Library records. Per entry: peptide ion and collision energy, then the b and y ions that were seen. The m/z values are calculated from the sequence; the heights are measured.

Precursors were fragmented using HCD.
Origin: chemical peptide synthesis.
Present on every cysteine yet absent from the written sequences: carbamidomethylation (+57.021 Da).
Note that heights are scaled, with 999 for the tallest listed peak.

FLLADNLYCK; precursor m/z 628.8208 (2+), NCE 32
147.113 70 y1
261.160 999 b2
307.143 529 y2
374.244 100 b3
445.281 10 b4
470.207 450 y3
498.745 20 y8++
583.291 110 y4
674.351 10 b6
697.334 250 y5
812.361 380 y6
883.398 769 y7
996.482 999 y8
1109.566 70 y9

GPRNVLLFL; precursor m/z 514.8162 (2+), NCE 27
132.102 90 y1
279.170 519 y2
319.193 70 b6++
375.735 110 b7++
392.254 20 y3
449.269 70 b8++
524.294 40 b5
637.378 270 b6
750.462 999 b7
897.531 180 b8

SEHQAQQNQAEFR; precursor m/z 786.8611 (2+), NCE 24
175.119 60 y1
322.187 110 y2
354.141 200 b3
451.230 60 y3
482.199 250 b4
522.267 80 y4
553.237 200 b5
610.294 60 y10++
650.326 50 y5
678.824 999 y11++
681.295 80 b6
743.345 30 y12++
764.369 140 y6
809.354 80 b7
892.427 110 y7
923.397 30 b8
1020.486 190 y8
1051.455 40 b9
1091.523 420 y9
1122.492 40 b10
1219.581 250 y10
1251.535 120 b11
1356.640 20 y11
1398.603 50 b12